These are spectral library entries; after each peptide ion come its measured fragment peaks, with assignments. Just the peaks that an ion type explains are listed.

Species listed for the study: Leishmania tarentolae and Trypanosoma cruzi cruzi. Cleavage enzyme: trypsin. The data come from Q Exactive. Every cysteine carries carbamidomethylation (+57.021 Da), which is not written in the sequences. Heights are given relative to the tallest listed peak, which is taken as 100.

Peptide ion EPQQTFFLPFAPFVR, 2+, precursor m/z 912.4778
175.12	16	y1
199.11	7	a2
209.09	15	b2-H2O
226.12	7	internal-PQ
230.11	6	internal-QT
257.12	11	internal-QQ
337.15	19	b3-H2O
354.18	13	internal-PQQ
465.21	10	b4-H2O
518.31	30	y4
566.26	17	b5-H2O
589.34	9	y5
833.47	100	y7
946.55	26	y8
1093.61	23	y9
1240.69	21	y10
1341.74	22	y11
How sure: 99%